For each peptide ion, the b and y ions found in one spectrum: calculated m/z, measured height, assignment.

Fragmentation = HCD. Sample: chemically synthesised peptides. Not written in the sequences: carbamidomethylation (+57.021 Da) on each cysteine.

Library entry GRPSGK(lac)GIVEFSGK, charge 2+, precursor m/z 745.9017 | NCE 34
(147.113,278) = y1,
(204.134,609) = y2,
(214.130,191) = b2,
(291.166,650) = y3,
(356.690,67) = b7 2+,
(398.215,12) = b4,
(413.233,175) = b8 2+,
(438.235,424) = y4,
(455.236,33) = b5,
(462.767,126) = b9 2+,
(518.787,18) = y9 2+,
(527.288,106) = b10 2+,
(567.277,260) = y5,
(600.822,30) = b11 2+,
(639.340,124) = y12 2+,
(644.338,12) = b12 2+,
(655.352,107) = b6,
(666.346,161) = y6,
(712.374,141) = b7,
(779.430,17) = y7,
(825.458,403) = b8,
(836.451,85) = y8,
(924.526,391) = b9,
(1036.567,19) = y9,
(1053.569,1000) = b10,
(1093.589,25) = y10,
(1180.621,34) = y11,
(1200.637,294) = b11,
(1277.674,179) = y12,
(1287.669,268) = b12,
(1344.691,212) = b13

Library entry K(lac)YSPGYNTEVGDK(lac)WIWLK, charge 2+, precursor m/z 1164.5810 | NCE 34
(147.113,260) = y1,
(260.197,280) = y2,
(364.187,404) = b2,
(446.276,631) = y3,
(451.219,1000) = b3,
(559.360,210) = y4,
(745.440,122) = y5,
(939.475,73) = y15 2+,
(945.556,181) = y6,
(1117.604,382) = y8,
(1216.672,245) = y9,
(1345.715,124) = y10,
(1446.763,128) = y11,
(1560.806,158) = y12,
(1723.869,51) = y13,
(1877.943,106) = y15

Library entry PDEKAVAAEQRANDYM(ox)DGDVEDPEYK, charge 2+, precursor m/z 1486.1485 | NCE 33
(147.113,40) = y1,
(310.176,540) = y2,
(342.130,230) = b3,
(439.219,76) = y3,
(470.225,246) = b4,
(536.271,1000) = y4

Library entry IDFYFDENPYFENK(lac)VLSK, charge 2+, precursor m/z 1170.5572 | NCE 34
(147.113,107) = y1,
(229.118,614) = b2,
(234.145,438) = y2,
(347.229,415) = y3,
(376.187,885) = b3,
(446.297,236) = y4,
(539.250,135) = b4,
(646.413,167) = y5,
(686.318,70) = b5,
(760.456,348) = y6,
(889.499,303) = y7,
(1036.567,326) = y8,
(1097.504,65) = b17 2+,
(1199.631,121) = y9,
(1296.683,1000) = y10,
(1410.726,225) = y11,
(1539.769,79) = y12,
(1654.796,130) = y13,
(1801.864,87) = y14

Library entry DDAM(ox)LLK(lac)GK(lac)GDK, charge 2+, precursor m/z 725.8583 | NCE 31
(147.113,1000) = y1,
(231.061,221) = b2,
(262.140,307) = y2,
(302.098,659) = b3,
(319.161,325) = y3,
(449.134,624) = b4,
(519.277,114) = y4,
(562.218,228) = b5,
(575.313,32) = y9 2+,
(576.299,838) = y5,
(675.302,66) = b6,
(776.415,779) = y6,
(875.418,247) = b7,
(889.499,408) = y7,
(1002.583,157) = y8

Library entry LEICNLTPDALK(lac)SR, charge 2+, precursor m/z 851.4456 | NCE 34
(175.119,184) = y1,
(243.134,438) = b2,
(262.151,76) = y2,
(356.218,75) = b3,
(462.267,50) = y3,
(575.351,25) = y4,
(646.388,372) = y5,
(761.415,44) = y6,
(858.468,1000) = y7,
(959.516,610) = y8,
(1072.600,200) = y9,
(1186.643,223) = y10

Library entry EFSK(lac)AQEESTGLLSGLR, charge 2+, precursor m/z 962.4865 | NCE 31
(175.119,1000) = y1,
(277.118,277) = b2,
(288.203,267) = y2,
(345.224,438) = y3,
(364.150,17) = b3,
(432.257,843) = y4,
(545.341,585) = y5,
(605.267,36) = b10 2+,
(635.304,87) = b5,
(658.425,102) = y6,
(690.320,68) = b12 2+,
(715.446,225) = y7,
(816.494,352) = y8,
(892.405,31) = b7,
(903.526,584) = y9,
(1032.568,888) = y10,
(1161.611,696) = y11,
(1289.670,838) = y12,
(1360.707,794) = y13,
(1560.823,138) = y14

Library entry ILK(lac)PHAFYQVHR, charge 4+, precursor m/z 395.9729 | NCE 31
(156.593,83) = y2 2+,
(175.119,517) = y1,
(206.127,126) = y3 2+,
(227.175,86) = b2,
(312.178,402) = y2,
(331.205,15) = b5 2+,
(351.688,64) = y5 2+,
(353.182,164) = y8 3+,
(366.724,21) = b6 2+,
(385.533,101) = y9 3+,
(390.882,26) = b9 3+,
(411.246,501) = y3,
(425.222,81) = y6 2+,
(427.292,34) = b3,
(440.258,38) = b7 2+,
(452.239,372) = y10 3+,
(460.741,195) = y7 2+,
(489.933,213) = y11 3+,
(529.270,603) = y8 2+,
(539.305,352) = y4,
(577.796,1000) = y9 2+,
(677.854,61) = y10 2+,
(702.368,355) = y5,
(732.440,4) = b6,
(849.437,333) = y6,
(879.509,12) = b7,
(920.474,491) = y7,
(1042.572,9) = b8,
(1057.533,63) = y8,
(1154.585,2) = y9,
(1170.631,2) = b9

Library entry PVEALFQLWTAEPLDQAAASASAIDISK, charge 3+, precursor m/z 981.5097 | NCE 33
(147.113,643) = y1,
(234.145,543) = y2,
(326.171,167) = b3,
(397.208,769) = b4,
(510.292,200) = b5,
(575.340,315) = y5,
(646.377,432) = y6,
(733.409,815) = y7,
(804.446,987) = y8,
(1104.589,470) = y12,
(1256.667,1000) = b11

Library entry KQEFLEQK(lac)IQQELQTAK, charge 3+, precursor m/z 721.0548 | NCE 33
(147.113,738) = y1,
(218.150,239) = y2,
(257.161,58) = b2,
(319.198,455) = y3,
(386.203,129) = b3,
(447.256,349) = y4,
(533.272,149) = b4,
(552.290,394) = b8 2+,
(560.340,333) = y5,
(646.356,350) = b5,
(689.383,490) = y6,
(775.398,403) = b6,
(801.412,131) = b12 2+,
(817.441,697) = y7,
(903.457,658) = b7,
(945.500,1000) = y8,
(1058.584,527) = y9,
(1103.573,614) = b8,
(1216.657,162) = b9,
(1258.700,152) = y10

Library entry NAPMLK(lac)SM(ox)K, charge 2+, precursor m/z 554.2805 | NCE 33
(147.113,57) = y1,
(186.087,201) = b2,
(283.140,62) = b3,
(294.148,42) = y2,
(347.694,16) = y5 2+,
(381.180,188) = y3,
(413.214,19) = y6 2+,
(414.181,8) = b4,
(461.740,1000) = y7 2+,
(497.259,25) = y8 2+,
(527.265,6) = b5,
(581.296,209) = y4,
(694.380,415) = y5,
(825.421,333) = y6,
(922.474,557) = y7,
(993.511,5) = y8

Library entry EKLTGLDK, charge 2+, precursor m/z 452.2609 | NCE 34
(147.113,427) = y1,
(236.642,34) = b4 2+,
(258.145,89) = b2,
(321.695,257) = b6 2+,
(371.229,61) = b3,
(375.224,21) = y3,
(432.245,406) = y4,
(472.277,84) = b4,
(529.298,14) = b5,
(642.382,1000) = b6

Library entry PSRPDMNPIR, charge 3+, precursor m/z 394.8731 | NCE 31
(175.119,509) = y1,
(185.092,53) = b2,
(193.132,162) = y3 2+,
(250.153,4) = y4 2+,
(277.140,629) = b5 2+,
(288.203,94) = y2,
(341.193,59) = b3,
(342.660,63) = b6 2+,
(373.187,10) = y6 2+,
(385.256,622) = y3,
(399.682,130) = b7 2+,
(421.713,29) = y7 2+,
(448.208,35) = b8 2+,
(499.299,151) = y4,
(499.764,79) = y8 2+,
(543.280,1000) = y9 2+,
(553.273,220) = b5,
(630.339,156) = y5,
(684.313,154) = b6,
(745.366,12) = y6,
(798.356,70) = b7,
(842.419,67) = y7